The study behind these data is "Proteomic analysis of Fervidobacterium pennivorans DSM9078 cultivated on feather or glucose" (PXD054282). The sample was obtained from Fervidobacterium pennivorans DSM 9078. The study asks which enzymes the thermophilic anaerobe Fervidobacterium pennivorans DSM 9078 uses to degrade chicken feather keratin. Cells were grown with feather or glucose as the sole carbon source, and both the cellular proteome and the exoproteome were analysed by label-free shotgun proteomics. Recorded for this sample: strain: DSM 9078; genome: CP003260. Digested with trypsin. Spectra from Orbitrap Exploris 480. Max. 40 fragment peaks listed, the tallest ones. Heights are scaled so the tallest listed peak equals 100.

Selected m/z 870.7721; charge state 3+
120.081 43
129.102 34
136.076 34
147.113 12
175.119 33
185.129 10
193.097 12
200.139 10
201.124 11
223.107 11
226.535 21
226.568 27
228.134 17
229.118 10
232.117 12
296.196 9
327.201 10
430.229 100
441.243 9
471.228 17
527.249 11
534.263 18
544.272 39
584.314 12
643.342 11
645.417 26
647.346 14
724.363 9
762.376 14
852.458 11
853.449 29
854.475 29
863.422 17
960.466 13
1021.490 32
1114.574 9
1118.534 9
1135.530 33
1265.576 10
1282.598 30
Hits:
1. VTLEGAGSSTGIAALFNGTTDIANSSR [90%]
Mods: none
Formula: C109H180N32O42
Precursor error: +0.5 ppm
Share of listed intensity explained: 35%
Backbone bonds with an ion: 11 of 26
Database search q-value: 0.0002
Source protein: Phosphate-binding protein (Ferpe_1794, H9UEA4)
Position in protein: 51-77
Neutral mass: 2609.294 Da
Order taken from the database: V1-T2, L3-G11, I12-L15, G18-T19, N24-S26
Fragment annotation: 120.081 [imm F], 175.119 [y1], 201.124 [b2], 232.117 [y4++], 296.196 [b3-H2O], 534.263 [y5], 647.346 [y6], 762.376 [y7], 863.422 [y8], 960.466 [b11], 1021.490 [y10], 1135.530 [y11], 1265.576 [y12-NH3], 1282.598 [y12]